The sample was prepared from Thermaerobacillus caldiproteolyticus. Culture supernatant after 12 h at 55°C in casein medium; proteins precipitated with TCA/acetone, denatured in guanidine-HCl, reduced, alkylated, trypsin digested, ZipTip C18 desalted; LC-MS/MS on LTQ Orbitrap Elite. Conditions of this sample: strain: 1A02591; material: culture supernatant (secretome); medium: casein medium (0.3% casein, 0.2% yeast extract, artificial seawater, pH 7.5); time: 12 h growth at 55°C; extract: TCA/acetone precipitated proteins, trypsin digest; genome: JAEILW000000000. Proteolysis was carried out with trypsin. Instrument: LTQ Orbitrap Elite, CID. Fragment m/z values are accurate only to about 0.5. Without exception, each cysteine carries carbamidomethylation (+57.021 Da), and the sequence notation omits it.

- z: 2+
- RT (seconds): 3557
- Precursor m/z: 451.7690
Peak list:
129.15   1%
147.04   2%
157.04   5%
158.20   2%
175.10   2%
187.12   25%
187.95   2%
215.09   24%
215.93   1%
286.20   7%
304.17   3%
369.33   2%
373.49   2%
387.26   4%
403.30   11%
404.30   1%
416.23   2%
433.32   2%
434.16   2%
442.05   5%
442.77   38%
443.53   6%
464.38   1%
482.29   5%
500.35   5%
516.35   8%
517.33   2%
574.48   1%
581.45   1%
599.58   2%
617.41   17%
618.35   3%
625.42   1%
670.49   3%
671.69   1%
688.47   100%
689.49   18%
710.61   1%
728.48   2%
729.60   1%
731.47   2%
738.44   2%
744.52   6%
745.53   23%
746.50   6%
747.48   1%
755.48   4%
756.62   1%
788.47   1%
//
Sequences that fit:
- TLATLVER | almost certain
PTMs: none
Elemental formula: C39H71N11O13
Theoretical neutral mass: 901.5233 Da
Precursor error: +0.2 ppm
Source protein: Probable cytosol aminopeptidase (pepA, A0A7V9Z7X7)
Precursor neutral mass: 901.523 Da
Order not fixed by the main ion series: T1-L2
Peaks accounted for: y1 (175.10); a2 (187.12); b2 (215.09); y2 (304.17); b4-H2O (369.33); b4 (387.26); y3 (403.30); y3 isotope (404.30); prec-H2O++ (442.77); b5-H2O (482.29); b5 (500.35); y4 (516.35); y4 isotope (517.33); y5 (617.41); y5 isotope (618.35); y6-H2O (670.49); y6 (688.47); y6 isotope (689.49); b7 (728.48)